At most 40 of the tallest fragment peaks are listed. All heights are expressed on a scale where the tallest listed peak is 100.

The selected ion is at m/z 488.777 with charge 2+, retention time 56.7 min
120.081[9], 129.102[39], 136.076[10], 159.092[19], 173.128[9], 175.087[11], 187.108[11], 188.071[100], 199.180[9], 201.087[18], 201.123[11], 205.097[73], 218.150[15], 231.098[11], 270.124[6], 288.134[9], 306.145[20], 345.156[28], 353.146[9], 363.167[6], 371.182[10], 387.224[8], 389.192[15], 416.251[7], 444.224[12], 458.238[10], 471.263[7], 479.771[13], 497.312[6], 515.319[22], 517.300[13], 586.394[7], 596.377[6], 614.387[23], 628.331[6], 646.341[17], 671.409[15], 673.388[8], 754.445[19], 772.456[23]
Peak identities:
205.097,y1 +W
306.145,y2 +T
363.167,y3 +G
416.251,b4
515.319,b5 +V
614.387,b6 +V
671.409,b7 +G
772.456,b8 +T
288.134,y2-H2O
345.156,y3-H2O
444.224,y4-H2O
497.312,b5-H2O
596.377,b6-H2O
754.445,b8-H2O
586.394,a6
479.771,precursor-H2O++
187.108,SV internal
387.224,TSVV internal
159.092,imm. W
Assignment: KTSVVVGTW
Confidence: very strong
Molecular formula: C45H73N11O13; Intensity explained: 49%; Protein: Endoplasmic reticulum lectin 1 (ERLEC1, Q96DZ1); Taxon: Homo sapiens; Precursor neutral mass: 975.539 Da

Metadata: Taxon: Homo sapiens. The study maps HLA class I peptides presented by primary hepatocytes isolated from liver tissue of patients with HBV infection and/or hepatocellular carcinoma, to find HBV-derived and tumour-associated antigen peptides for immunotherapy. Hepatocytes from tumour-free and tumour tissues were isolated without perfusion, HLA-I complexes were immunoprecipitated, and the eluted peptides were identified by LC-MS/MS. The analysis was done without digesting the sample with a protease. Measured on Orbitrap Fusion Lumos (HCD).